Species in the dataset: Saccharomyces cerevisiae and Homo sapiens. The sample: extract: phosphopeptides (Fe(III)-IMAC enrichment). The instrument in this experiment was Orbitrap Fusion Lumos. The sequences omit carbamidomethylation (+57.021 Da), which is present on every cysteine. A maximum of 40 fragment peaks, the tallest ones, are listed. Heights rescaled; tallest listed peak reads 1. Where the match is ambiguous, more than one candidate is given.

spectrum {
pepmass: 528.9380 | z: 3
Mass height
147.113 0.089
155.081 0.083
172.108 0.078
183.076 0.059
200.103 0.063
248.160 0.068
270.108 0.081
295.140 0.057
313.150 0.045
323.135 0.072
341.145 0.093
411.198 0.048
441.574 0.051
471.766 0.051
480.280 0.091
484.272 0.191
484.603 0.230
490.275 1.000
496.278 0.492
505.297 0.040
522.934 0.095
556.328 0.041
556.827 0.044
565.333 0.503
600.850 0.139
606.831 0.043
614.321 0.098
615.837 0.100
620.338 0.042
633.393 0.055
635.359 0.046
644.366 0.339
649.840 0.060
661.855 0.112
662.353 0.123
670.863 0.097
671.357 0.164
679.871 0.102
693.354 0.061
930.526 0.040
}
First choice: QASAAVS[+79.9663]EKKETKK, probability 0.98
Modifications: phosphorylation on S7; Calculated mass: 1583.7920 Da; Error: +0.1 ppm; Explained intensity: 49%; Order not shown by the fragments: Q1-A2, A5-K9, E11-K13
Identified fragments: 565.333 -> y10-H3PO4^2+, 496.278 -> parent-H3PO4^3+, 644.366 -> y12-H3PO4^2+, 600.850 -> y11-H3PO4^2+, 614.321 -> y10^2+, 670.863 -> b13-H3PO4^2+, 522.934 -> parent-H2O^3+, 341.145 -> b4-NH3, 480.280 -> y8-H3PO4^2+, 147.113 -> y1, 270.108 -> b3-NH3, 172.108 -> a2, 200.103 -> b2, 693.354 -> y12^2+, 649.840 -> y11^2+, 183.076 -> b2-NH3, 633.393 -> y5, 411.198 -> b5-H2O, 505.297 -> y4